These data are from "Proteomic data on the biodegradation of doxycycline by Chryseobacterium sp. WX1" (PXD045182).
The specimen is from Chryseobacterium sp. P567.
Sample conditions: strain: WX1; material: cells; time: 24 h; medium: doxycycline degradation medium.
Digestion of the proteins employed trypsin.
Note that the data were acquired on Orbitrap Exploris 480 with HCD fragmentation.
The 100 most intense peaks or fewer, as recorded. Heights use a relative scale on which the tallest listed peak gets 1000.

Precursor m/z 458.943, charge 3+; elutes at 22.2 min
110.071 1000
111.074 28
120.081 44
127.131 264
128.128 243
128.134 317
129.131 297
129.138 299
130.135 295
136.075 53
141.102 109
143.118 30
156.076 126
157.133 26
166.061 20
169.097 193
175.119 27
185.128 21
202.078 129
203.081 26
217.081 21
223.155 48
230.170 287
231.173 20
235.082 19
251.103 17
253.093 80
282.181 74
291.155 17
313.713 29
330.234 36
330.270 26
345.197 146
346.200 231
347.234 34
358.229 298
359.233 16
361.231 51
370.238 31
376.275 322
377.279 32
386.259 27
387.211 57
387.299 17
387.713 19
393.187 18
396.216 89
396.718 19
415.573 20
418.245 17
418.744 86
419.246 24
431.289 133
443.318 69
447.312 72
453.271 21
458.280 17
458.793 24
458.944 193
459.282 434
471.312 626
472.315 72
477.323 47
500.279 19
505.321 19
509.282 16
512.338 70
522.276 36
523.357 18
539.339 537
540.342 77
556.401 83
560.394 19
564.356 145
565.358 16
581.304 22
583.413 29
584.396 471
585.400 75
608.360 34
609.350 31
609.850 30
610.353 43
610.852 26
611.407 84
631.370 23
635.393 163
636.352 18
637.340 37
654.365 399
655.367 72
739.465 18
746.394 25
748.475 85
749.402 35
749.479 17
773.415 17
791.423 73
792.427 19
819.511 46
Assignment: [+229.1629]-QLIHN[+0.9840]YK[+229.1629]
Posterior probability: 99%
Next best: n/a
Mods: a TMT 6/10/11-plex tag on the N-terminus, deamidation on N5 and a TMT 6/10/11-plex tag on K7
Elemental formula: C58[13C]8H105N13[15N]2O16
Calculated mass: 1373.8073 Da
Explained intensity: 67%
Bonds covered: 6 of 6
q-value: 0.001
Observed mass: 1373.807 Da
Stretches of unproven order: none
Interpreted peaks: 110.071 = imm H; 111.074 = imm H M+1; 127.131 = tag reporter; 128.128 = tag reporter; 128.134 = tag reporter; 129.131 = tag reporter; 129.138 = tag reporter; 130.135 = tag reporter; 136.075 = imm Y; 230.170 = cleaved tag; 231.173 = cleaved tag M+1; 253.093 = int. HN[+0.9840]; 330.234 = a(1); 358.229 = b(1); 359.233 = b(1) M+1; 361.231 = b(4)²⁺; 376.275 = y(1); 377.279 = y(1) M+1; 396.216 = y(4)²⁺; 396.718 = y(4)²⁺ M+1; 418.744 = b(5)²⁺; 419.246 = b(5)²⁺ M+1; 443.318 = a(2); 453.271 = prec-NH3³⁺; 458.944 = prec³⁺; 471.312 = b(2); 472.315 = b(2) M+1; 500.279 = b(6)²⁺; 539.339 = y(2); 540.342 = y(2) M+1; 556.401 = a(3); 584.396 = b(3); 585.400 = b(3) M+1; 636.352 = y(3)-H2O; 637.340 = y(3)-NH3; 654.365 = y(3); 655.367 = y(3) M+1; 773.415 = y(4)-H2O; 791.423 = y(4); 792.427 = y(4) M+1